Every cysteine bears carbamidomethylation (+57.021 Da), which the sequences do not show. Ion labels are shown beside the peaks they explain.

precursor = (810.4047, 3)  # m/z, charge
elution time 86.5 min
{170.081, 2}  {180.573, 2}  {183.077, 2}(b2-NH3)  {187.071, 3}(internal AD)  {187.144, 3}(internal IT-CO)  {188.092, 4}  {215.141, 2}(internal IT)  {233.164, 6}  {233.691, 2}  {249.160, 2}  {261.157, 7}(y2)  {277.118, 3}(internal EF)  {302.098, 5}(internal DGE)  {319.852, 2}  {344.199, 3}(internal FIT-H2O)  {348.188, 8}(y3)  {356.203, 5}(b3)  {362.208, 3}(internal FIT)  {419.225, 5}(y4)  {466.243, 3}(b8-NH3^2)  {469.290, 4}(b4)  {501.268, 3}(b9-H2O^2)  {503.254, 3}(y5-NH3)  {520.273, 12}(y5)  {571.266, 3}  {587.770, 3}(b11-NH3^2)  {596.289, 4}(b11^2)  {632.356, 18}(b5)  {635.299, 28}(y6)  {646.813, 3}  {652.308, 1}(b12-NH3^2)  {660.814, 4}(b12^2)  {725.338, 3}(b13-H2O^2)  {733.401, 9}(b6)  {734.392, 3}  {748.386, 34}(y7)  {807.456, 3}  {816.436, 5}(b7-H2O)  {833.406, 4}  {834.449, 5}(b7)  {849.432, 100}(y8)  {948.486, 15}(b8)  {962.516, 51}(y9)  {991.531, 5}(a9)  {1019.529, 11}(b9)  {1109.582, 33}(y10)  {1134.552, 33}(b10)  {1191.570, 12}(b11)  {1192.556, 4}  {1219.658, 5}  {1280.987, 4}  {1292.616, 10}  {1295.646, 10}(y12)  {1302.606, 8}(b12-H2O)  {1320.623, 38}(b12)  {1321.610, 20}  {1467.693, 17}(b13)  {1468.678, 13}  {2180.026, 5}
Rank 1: AQRLYTTNADGEFITIDTASNK
How sure: very high, 99%
Competing matches: none
Calculated monoisotopic mass: 2428.1870 Da | Matched intensity: 84% | Bond coverage: 18 of 21 | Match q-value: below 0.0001 | Observed mass: 2428.192 Da | Order not shown by the fragments: A1-R3, N21-K22

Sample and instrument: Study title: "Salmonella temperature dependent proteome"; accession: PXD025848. The sample originates from Salmonella enterica subsp. enterica serovar Typhimurium str. 14028S. Late-log cells lysed in 9.3 M urea; DTT reduction, iodoacetamide alkylation, LysC/trypsin digestion; nano-LC on PepMap C18 (50 cm, 180 min gradient) with Q Exactive Plus, data-dependent MS/MS, label-free quantification. The digestion used trypsin.